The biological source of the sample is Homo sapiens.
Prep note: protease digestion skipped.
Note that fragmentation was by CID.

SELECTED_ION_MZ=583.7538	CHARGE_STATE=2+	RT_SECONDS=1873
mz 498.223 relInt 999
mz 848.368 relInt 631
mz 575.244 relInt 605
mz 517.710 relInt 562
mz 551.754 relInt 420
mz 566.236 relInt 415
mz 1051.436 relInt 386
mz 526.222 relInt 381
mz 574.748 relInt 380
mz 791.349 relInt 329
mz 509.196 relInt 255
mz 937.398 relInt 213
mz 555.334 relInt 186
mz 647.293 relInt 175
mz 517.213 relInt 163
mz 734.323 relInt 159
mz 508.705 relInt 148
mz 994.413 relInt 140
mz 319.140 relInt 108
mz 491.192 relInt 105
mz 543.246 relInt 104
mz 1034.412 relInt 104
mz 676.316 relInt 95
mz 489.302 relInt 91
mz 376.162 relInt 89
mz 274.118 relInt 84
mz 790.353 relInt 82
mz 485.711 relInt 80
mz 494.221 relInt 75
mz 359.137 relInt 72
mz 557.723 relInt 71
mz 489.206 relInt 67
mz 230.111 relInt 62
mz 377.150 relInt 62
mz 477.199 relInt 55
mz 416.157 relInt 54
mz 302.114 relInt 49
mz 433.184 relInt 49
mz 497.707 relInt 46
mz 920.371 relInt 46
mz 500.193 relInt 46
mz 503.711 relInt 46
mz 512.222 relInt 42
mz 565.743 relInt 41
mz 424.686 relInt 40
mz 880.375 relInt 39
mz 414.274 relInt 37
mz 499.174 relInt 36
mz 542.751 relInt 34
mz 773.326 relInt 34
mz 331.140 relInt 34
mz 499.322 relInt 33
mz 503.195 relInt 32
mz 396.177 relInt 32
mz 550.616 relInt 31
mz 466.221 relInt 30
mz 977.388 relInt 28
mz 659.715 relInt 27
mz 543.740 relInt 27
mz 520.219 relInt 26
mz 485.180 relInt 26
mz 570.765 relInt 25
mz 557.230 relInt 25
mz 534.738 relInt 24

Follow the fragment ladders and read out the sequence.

Precursor at m/z 583.7538 and 2+, hence neutral mass 1165.493 Da.

The y series is read from the C-terminus and starts from water plus a proton (19.018):
y? 230.111: +211.093 = a gap (could be N + P, in either order)
y? 377.150: +147.039 = M(+15.99)
y? 491.192: +114.042 = N
y? 647.293: +156.101 = R
y? 734.323: +87.030 = S
y? 791.349: +57.026 = G
y? 848.368: +57.019 = G
From the last y ion to the whole peptide (MH+): 318.13 = a gap (residues unknown)

Starting from a proton (1.007), the b series reads from the N-terminus:
b? 319.140: +318.133 = a gap (residues unknown)
b? 376.162: +57.022 = G
b? 433.184: +57.022 = G
b? 520.219: +87.035 = S
b? 676.316: +156.097 = R
b? 790.353: +114.037 = N
b? 937.398: +147.045 = M(+15.99)
b? 994.413: +57.015 = G
b? 1051.436: +57.023 = G
Whole peptide (MH+, less water) minus the last b ion: 97.05 = P

From these steps alone: (318.133 Da)GGSRNM(ox)GGP.

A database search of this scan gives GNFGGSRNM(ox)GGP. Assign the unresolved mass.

- GNF: calculated 318.133, observed 318.133
The whole peptide comes to 1165.493 Da, against 1165.493 measured.

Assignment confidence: confident, 99%
Identified fragments: [(498.223, "y10++"), (848.368, "y9"), (575.244, "parent-NH3++"), (517.710, "b11-NH3++"), (551.754, "parent-CH4SO++"), (1051.436, "b11"), (526.222, "b11++"), (574.748, "parent-H2O++"), (791.349, "y8"), (937.398, "b9"), (647.293, "y6"), (517.213, "b11-H2O++"), (734.323, "y7"), (994.413, "b10"), (319.140, "b3"), (491.192, "y5"), (1034.412, "b11-NH3"), (676.316, "b7"), (376.162, "b4"), (790.353, "b8"), (359.137, "b4-NH3"), (230.111, "y3"), (377.150, "y4"), (416.157, "b5-NH3"), (302.114, "b3-NH3"), (433.184, "b5"), (497.707, "b10++"), (920.371, "b9-NH3"), (424.686, "y9++"), (773.326, "b8-NH3"), (396.177, "y8++"), (466.221, "y10-CH4SO++"), (977.388, "b10-NH3"), (520.219, "b6")]